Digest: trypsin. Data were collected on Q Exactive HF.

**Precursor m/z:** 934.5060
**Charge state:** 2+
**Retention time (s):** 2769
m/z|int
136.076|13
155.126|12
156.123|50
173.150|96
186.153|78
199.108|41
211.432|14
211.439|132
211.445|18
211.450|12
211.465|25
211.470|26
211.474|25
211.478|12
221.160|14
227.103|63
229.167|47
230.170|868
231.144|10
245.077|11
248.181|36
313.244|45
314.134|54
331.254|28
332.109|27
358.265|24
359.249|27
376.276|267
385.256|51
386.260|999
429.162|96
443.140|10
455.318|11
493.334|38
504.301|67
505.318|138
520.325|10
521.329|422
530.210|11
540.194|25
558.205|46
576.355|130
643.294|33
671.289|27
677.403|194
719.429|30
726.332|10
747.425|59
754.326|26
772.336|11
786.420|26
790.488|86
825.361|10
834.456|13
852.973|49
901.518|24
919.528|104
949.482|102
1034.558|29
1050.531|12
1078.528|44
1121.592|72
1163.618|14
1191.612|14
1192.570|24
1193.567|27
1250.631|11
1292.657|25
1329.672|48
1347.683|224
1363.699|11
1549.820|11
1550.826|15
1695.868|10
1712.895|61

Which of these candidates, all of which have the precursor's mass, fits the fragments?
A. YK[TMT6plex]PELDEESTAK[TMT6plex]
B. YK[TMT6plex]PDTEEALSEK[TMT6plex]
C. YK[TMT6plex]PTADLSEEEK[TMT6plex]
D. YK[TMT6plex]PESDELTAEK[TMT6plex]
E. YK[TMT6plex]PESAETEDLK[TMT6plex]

D
For the b and y ions, the match counts are 7 for A, 9 for B, 9 for C, 19 for D and 9 for E.

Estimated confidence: almost certain, 99%
Marked peaks: 230.170 whole tag, 521.329 b2, 376.276 y1, 1347.683 y10, 677.403 y4, 505.318 y2, 576.355 y3, 919.528 y6, 949.482 b6, 429.162 int PESD, 790.488 y5, 1121.592 y8, 504.301 b2-NH3, 747.425 b4, 314.134 int PES, 852.973 y11 2+, 1329.672 y10-H2O, 558.205 int PESDE, 1078.528 b7, 493.334 a2, 719.429 a4, 1034.558 y7, 332.109 int ESD, 671.289 int PESDEL, 359.249 y1-NH3, 1292.657 b9, 358.265 y1-H2O, 901.518 y6-H2O, 1163.618 a8, 1191.612 b8, 834.456 b5, 136.076 imm(Y), 1050.531 a7, 1250.631 y9, 1363.699 b10